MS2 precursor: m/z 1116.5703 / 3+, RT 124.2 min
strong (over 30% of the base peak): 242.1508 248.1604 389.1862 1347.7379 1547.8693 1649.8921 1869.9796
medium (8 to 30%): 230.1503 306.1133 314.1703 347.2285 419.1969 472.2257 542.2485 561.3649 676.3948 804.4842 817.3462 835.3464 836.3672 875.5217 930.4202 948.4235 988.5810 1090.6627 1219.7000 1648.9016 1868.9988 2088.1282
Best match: ALGM[+15.9949]TSEEILAEFAGYTSIEETLAKDTIVTK
Chance of being right: 0.90
Modifications: oxidation on M4; Molecular formula: C147H239N33O53S; Calculated monoisotopic mass: 3346.6742 Da; Bonds covered: 14 of 30; Order taken from the database: A1-G3, T5-E8, L10-A14, G15-Y16, S18-I19, E20-L23, T27-I28, T30-K31
Fragment matches:
| m/z | ion |
|---|---|
| 242.15 | b3 |
| 248.16 | y2 |
| 1347.74 | y12 |
| 1547.87 | y14 |
| 389.19 | b4 |
| 1648.90 | y15 |
| 804.48 | y7 |
| 347.23 | y3 |
| 817.35 | b8-H2O |
| 948.42 | b9 |
| 306.11 | internal-GM[+15.9949]T |
| 472.23 | b5-H2O |
| 676.39 | y6 |
| 875.52 | y8 |
| 230.15 | y2-H2O |
| 561.36 | y5 |
| 314.17 | internal-LAE |
| 1869.00 | y17 |
| 835.35 | b8 |
| 930.42 | b9-H2O |
| 419.20 | internal-LGM[+15.9949]T |

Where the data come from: The analysed material came from Microbacterium sp. Enzymatic digestion was performed using trypsin. The data come from Q Exactive HF.